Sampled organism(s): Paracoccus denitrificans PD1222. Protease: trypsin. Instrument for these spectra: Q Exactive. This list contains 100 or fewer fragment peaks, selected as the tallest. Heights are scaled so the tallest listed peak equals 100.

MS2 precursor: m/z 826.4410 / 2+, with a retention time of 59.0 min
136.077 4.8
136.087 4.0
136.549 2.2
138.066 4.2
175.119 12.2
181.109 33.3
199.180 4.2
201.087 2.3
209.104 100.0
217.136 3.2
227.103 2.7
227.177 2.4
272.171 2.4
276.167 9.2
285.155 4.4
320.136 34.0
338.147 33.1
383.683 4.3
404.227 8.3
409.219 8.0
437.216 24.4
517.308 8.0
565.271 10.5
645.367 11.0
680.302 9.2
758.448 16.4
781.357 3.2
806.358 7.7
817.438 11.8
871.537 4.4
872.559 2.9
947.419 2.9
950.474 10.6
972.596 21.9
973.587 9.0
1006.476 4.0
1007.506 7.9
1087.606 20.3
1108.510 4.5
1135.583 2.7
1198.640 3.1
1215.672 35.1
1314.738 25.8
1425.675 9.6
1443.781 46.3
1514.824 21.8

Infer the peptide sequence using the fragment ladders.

Precursor m/z = 826.4410, charge = 2+, neutral mass = 1650.867 Da.

y series, read from the C-terminus, starting from water plus a proton (19.018):
y1 175.119: +156.101 = R
y2 276.167: +101.048 = T
y3 404.227: +128.060 = Q
y4 517.308: +113.081 = L/I
y5 645.367: +128.059 = Q
y6 758.448: +113.081 = L/I
y7 871.537: +113.089 = L/I
y8 972.596: +101.059 = T
y9 1087.606: +115.010 = D
y10 1215.672: +128.066 = Q
y11 1314.738: +99.066 = V
y12 1443.781: +129.043 = E
y13 1514.824: +71.043 = A
Subtract the last y ion from the whole peptide (MH+): 137.05 = H

Take a proton (1.007) as the start and read the b series from the N-terminus:
b2 209.104: +208.097 = a gap that may be A + H (this step gives no order)
b3 338.147: +129.043 = E
b4 437.216: +99.069 = V
b5 565.271: +128.055 = Q
b6 680.302: +115.031 = D
b7 781.357: +101.055 = T
b9 1007.506: +226.149 = a gap consistent with L/I + L/I
b10 1135.583: +128.077 = Q

The matching peptide is HAEVQDTLLQLQTR; 1650.869 Da is its calculated mass. The mass differences alone cannot distinguish L from I.

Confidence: very strong
Annotation: 209.104 (b2); 1443.781 (y12); 1215.672 (y10); 320.136 (b3-H2O); 181.109 (a2); 338.147 (b3); 1314.738 (y11); 437.216 (b4); 972.596 (y8); 1514.824 (y13); 1087.606 (y9); 758.448 (y6); 175.119 (y1); 817.438 (precursor-H2O 2+); 645.367 (y5); 565.271 (b5); 276.167 (y2); 680.302 (b6); 404.227 (y3); 517.308 (y4); 409.219 (a4); 1007.506 (b9); 871.537 (y7); 199.180 (int(LL-CO)); 781.357 (b7); 1198.640 (y10-NH3); 1135.583 (b10); 227.177 (int(LL)); 201.087 (int(AE))